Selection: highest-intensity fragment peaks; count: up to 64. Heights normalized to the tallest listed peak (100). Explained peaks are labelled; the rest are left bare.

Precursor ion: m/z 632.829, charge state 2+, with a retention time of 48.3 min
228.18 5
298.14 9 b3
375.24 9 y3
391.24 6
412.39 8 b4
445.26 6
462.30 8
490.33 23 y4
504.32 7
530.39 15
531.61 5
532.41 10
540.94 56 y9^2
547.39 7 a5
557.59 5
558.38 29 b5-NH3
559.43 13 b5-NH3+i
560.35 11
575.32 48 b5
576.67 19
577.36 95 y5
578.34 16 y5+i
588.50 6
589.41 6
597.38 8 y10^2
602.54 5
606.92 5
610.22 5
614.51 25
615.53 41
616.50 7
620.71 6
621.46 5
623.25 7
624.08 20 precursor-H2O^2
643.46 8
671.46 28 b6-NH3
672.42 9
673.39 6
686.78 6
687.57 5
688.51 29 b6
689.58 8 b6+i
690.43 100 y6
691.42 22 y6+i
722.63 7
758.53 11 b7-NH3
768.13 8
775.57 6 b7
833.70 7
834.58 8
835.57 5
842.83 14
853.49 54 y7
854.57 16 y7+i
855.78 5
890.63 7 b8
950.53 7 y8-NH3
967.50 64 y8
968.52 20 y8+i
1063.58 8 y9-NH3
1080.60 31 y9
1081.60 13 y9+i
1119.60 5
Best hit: ALLNYISDNNK, probability 0.99
Chemical formula: C55H89N15O19 | Monoisotopic mass: 1263.6459 Da | Intensity explained: 71% | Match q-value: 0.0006 | Protein match: Helicase HerA-like C-terminal domain-containing protein (SAMN02745229_01983, A0A1M5Z3N8) | Location: 158-168 | Species: Butyrivibrio fibrisolvens | Order not shown by the fragments: N9-K11

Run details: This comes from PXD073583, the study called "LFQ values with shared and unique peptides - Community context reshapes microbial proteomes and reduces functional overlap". Cleavage enzyme: trypsin. Which fragmentation method? CID. Fragment tolerance: 0.5 m/z.